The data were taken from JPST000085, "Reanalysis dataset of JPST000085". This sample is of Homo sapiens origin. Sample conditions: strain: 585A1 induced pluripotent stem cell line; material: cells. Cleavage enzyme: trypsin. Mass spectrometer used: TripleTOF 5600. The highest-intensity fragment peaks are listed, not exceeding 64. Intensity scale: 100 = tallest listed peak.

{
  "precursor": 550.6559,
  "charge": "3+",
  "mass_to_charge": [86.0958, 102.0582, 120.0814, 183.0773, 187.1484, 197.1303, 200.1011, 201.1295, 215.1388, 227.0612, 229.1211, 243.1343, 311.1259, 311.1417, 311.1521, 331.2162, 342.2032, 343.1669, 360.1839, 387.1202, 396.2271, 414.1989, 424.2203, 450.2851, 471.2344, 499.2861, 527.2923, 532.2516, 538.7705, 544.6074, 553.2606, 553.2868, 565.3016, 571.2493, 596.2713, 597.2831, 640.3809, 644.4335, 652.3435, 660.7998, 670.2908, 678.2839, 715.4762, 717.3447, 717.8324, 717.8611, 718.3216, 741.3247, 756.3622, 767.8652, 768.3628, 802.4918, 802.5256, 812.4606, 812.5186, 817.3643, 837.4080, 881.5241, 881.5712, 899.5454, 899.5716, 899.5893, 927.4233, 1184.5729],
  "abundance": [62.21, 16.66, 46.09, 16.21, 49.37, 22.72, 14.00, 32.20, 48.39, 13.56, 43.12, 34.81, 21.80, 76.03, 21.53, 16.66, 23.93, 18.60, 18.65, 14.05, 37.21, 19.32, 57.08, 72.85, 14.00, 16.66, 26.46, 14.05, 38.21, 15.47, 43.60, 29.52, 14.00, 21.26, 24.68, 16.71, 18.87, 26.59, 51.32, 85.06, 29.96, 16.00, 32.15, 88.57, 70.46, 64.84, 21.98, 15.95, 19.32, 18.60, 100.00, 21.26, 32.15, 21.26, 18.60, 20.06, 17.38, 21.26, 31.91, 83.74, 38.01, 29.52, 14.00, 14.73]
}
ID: [Gln->pyro-Glu]-QAQIEVVPSASALIIK
Confidence in the match: 90%
Other candidates: none found
Modified residues: cyclisation to pyroglutamate on the N-terminus
Molecular formula: C75H128N18O23
Calculated mass: 1648.9400 Da
Precursor error: +3.6 ppm
Explained intensity: 22%
Source protein: Large ribosomal subunit protein uL11 (RPL12, P30050)
Taxon: Homo sapiens
Residues the ladder does not order: Q1-A2, Q3-I4, S11-K16
Matched peaks: y9 899.5454 | y9++ 450.2851 | imm. L/I 86.0958 | b4 424.2203 | b5 553.2606 | a4 396.2271 | y7 715.4762 | y6 644.4335 | y8 802.4918 | b2 183.0773